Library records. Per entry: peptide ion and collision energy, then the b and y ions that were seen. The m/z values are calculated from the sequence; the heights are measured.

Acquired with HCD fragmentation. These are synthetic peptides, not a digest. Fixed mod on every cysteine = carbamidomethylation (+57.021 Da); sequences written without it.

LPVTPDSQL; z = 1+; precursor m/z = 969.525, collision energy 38
211.144   100 <b2>
260.160   22 <y2>
310.213   35 <b3>
347.193   19 <y3>
411.260   56 <b4>
559.272   93 <y5>
660.320   23 <y6>
838.430   6 <b8>

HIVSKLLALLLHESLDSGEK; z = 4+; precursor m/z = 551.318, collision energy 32
147.113   26 <y1>
251.150   44 <b2>
339.719   32 <b6++>
350.219   14 <b3>
396.261   22 <b7++>
420.209   32 <y4>
431.779   13 <b8++>
437.251   11 <b4>
446.959   12 <b12+++>
488.321   17 <b9++>
489.973   15 <b13+++>
501.230   20 <y9++>
544.863   19 <b10++>
565.346   26 <b5>
595.021   13 <b16+++>
614.314   12 <y11++>
618.351   11 <y17+++>
651.374   30 <y18+++>
670.856   50 <y12++>
678.430   15 <b6>
689.068   11 <y19+++>
706.375   100 <y13++>
735.352   27 <y7>
762.917   71 <y14++>
819.459   12 <y15++>
864.395   31 <y8>
1001.453   27 <y9>

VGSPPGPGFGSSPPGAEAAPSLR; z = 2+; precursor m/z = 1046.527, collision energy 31
157.097   2 <b2>
175.119   1 <y1>
244.129   1 <b3>
341.182   1 <b4>
438.235   1 <b5>
472.288   9 <y4>
495.256   2 <b6>
533.288   1 <y11++>
543.325   2 <y5>
614.362   3 <y6>
649.330   1 <b8>
743.405   2 <y7>
796.399   2 <b9>
799.402   4 <y17++>
814.442   1 <y8>
827.913   3 <y18++>
871.463   1 <y9>
876.439   10 <y19++>
924.966   100 <y20++>
940.452   1 <b11>
968.482   6 <y21++>
968.516   6 <y10>
1027.484   2 <b12>
1065.569   16 <y11>
1152.601   5 <y12>
1239.633   3 <y13>
1296.654   7 <y14>
1443.723   2 <y15>
1500.744   1 <y16>
1597.797   4 <y17>
1654.818   3 <y18>
1751.871   7 <y19>

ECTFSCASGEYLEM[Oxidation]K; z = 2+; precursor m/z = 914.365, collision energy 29
147.113   13 <y1>
290.081   48 <b2>
294.148   49 <y2>
391.128   37 <b3>
423.191   34 <y3>
536.275   33 <y4>
645.771   3 <y11++>
699.338   41 <y5>
769.829   3 <y13++>
885.402   55 <y7>
972.434   80 <y8>
1043.471   69 <y9>
1203.502   65 <y10>
1290.534   100 <y11>
1437.603   39 <y12>
1538.650   25 <y13>

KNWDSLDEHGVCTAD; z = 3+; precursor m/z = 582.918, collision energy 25
134.045   89 <y1>
205.082   26 <y2>
306.130   5 <y3>
316.145   2 <b5++>
372.687   5 <b6++>
429.224   2 <b3>
466.160   2 <y4>
544.251   6 <b4>
563.252   2 <b9++>
591.762   15 <b10++>
631.283   7 <b5>
641.297   66 <b11++>
721.312   66 <b12++>
744.367   4 <b6>
771.836   100 <b13++>
807.354   91 <b14++>
859.394   6 <b7>

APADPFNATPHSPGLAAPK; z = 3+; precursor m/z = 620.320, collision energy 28
147.113   14 <y1>
169.097   35 <b2>
240.134   18 <b3>
244.166   39 <y2>
315.203   6 <y3>
355.161   45 <b4>
386.240   2 <y4>
439.248   2 <y9++>
487.775   19 <y10++>
560.265   7 <b11++>
599.282   3 <b6>
603.781   10 <b12++>
630.838   8 <y13++>
653.398   24 <y7>
704.373   10 <y14++>
713.325   3 <b7>
740.430   20 <y8>
752.899   100 <y15++>
808.397   10 <b17++>
810.412   35 <y16++>
845.931   49 <y17++>
885.410   7 <b9>
894.457   7 <y18++>
974.542   39 <y10>
1075.589   3 <y11>

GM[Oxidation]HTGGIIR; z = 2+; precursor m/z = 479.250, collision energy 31
175.119   21 <y1>
205.064   7 <b2>
288.203   4 <y2>
342.123   9 <b3>
377.222   88 <y7++>
401.287   2 <y3>
443.171   7 <b4>
450.740   7 <y8++>
458.309   6 <y4>
515.330   69 <y5>
616.378   100 <y6>
670.298   3 <b7>
753.437   52 <y7>

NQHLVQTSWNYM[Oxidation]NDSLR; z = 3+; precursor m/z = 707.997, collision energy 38
175.119   59 <y1>
243.109   11 <b2>
288.203   13 <y2>
360.693   3 <b6++>
375.235   87 <y3>
380.168   100 <b3>
411.217   3 <b7++>
457.705   7 <y7++>
490.262   23 <y4>
493.252   96 <b4>
592.320   78 <b5>
604.305   86 <y5>
686.326   21 <b11++>
720.379   33 <b6>
751.340   40 <y6>
821.426   10 <b7>
908.458   13 <b8>
914.404   33 <y7>
1028.447   27 <y8>
1214.526   6 <y9>

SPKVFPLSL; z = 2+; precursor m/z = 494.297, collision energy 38
132.102   55 <y1>
185.092   8 <b2>
219.134   72 <y2>
280.166   6 <b5++>
313.187   18 <b3>
328.692   8 <b6++>
332.218   1 <y3>
412.255   33 <b4>
428.750   1 <b8++>
429.271   4 <y4>
559.324   100 <b5>
576.339   1 <y5>
656.377   5 <b6>
769.461   13 <b7>
803.503   1 <y7>
856.493   2 <b8>

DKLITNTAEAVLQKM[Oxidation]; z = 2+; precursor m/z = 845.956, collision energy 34
166.053   16 <y1>
244.129   64 <b2>
294.148   100 <y2>
357.213   95 <b3>
422.207   27 <y3>
470.297   36 <b4>
493.761   3 <b9++>
529.280   4 <b10++>
535.291   43 <y4>
571.345   9 <b5>
634.359   13 <y5>
635.356   2 <b12++>
685.388   4 <b6>
699.385   3 <b13++>
705.396   12 <y6>
786.436   5 <b7>
788.442   3 <y14++>
834.439   8 <y7>
857.473   4 <b8>
905.476   9 <y8>
986.515   8 <b9>
1006.524   7 <y9>
1057.552   17 <b10>
1120.567   9 <y10>
1156.621   14 <b11>
1221.614   20 <y11>
1269.705   6 <b12>
1334.698   6 <y12>

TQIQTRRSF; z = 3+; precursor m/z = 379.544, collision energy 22
166.086   18 <y1>
230.114   10 <b2>
397.717   9 <y6++>
454.259   100 <y7++>
486.273   31 <b8++>
518.288   39 <y8++>